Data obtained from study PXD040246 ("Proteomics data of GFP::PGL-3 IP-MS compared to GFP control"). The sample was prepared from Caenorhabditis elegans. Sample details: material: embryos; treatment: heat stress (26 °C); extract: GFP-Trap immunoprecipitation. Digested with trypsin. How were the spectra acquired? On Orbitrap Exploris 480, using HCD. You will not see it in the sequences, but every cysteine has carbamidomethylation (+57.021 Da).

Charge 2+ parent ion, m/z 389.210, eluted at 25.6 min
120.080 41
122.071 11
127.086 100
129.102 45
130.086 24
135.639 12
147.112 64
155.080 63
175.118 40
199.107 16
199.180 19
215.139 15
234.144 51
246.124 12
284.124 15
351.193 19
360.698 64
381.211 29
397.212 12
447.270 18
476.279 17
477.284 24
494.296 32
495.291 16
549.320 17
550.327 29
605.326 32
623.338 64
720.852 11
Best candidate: GPELFSK
Estimated probability: 99%
Mods: none
Theoretical neutral mass: 776.4069 Da
Share of listed intensity explained: 70%
Backbone bonds with an ion: 6 of 6
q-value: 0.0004
From protein: ATPase family protein 2 homolog (cdc-48.3, Q21222)
Organism: Caenorhabditis elegans
Residues the ladder does not order: none
Fragment annotation: 127.086 is a2 | 360.698 is y6++ | 147.112 is y1 | 623.338 is y5 | 155.080 is b2 | 234.144 is y2 | 129.102 is y1-H2O | 120.080 is imm. F | 605.326 is y5-H2O | 494.296 is y4 | 381.211 is y3 | 130.086 is y1-NH3 | 284.124 is b3 | 397.212 is b4